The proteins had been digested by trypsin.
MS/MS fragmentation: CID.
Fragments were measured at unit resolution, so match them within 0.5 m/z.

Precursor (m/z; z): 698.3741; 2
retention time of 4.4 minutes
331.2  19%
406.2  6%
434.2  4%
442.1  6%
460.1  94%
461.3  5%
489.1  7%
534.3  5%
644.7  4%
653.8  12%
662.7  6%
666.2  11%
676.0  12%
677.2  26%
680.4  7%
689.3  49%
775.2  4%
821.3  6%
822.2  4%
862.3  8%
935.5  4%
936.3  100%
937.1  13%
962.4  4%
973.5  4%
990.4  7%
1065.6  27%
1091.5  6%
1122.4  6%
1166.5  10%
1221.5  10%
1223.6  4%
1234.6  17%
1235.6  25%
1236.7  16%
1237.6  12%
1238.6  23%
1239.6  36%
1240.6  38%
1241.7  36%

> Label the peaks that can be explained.
  331.2 y3
  406.2 b1
  442.1 y4-H2O
  460.1 y4
  461.3 y4 isotope
  534.3 b2
  680.4 a4
  689.3 parent-H2O^2+
  775.2 y7
  821.3 b5
  822.2 b5 isotope
  862.3 y8
  936.3 b6
  973.5 y9-NH3
  990.4 y9
  1065.6 b7
  1122.4 b8
  1221.5 b9

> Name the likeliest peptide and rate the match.
(+304.21)-TQSSLDEGVR - confident

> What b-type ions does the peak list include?
b1, b2, b5, b6, b7, b8 and b9.

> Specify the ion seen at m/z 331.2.
Ion: y3. m/z: 331.2. Corresponds to the last 3 residues (GVR), charge 1+.

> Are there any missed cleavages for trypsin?
No.

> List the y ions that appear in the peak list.
y3, y4, y7, y8 and y9.